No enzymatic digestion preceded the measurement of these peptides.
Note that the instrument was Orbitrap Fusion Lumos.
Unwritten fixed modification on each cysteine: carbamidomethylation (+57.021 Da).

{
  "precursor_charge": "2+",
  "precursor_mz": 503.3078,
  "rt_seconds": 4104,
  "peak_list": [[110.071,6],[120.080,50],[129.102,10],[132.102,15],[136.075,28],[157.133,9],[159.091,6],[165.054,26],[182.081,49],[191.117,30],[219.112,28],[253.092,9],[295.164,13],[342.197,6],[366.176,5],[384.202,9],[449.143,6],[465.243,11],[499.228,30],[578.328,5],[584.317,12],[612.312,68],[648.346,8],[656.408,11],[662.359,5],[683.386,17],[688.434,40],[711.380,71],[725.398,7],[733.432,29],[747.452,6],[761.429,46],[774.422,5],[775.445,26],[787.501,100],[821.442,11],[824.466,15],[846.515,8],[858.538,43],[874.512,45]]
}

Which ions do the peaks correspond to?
{"120.080": "imm(F)", "132.102": "y1", "191.117": "a2", "219.112": "b2", "648.346": "b6", "688.434": "y6", "733.432": "a7", "761.429": "b7", "787.501": "y7", "846.515": "a8", "858.538": "y8", "874.512": "b8"}

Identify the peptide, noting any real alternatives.
FAVSRSLLL
Match probability: 0.99

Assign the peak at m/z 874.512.
m/z 874.512 = b8; the first 8 residues (FAVSRSLL), charge 1+.

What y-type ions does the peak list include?
y1, y6, y7 and y8.

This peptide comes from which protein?
N-acetylaspartate synthetase (NAT8L, Q8N9F0, Homo sapiens), residues 129 to 137.

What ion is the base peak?
That peak, m/z 787.501, is y7: the last 7 residues (VSRSLLL), charge 1+.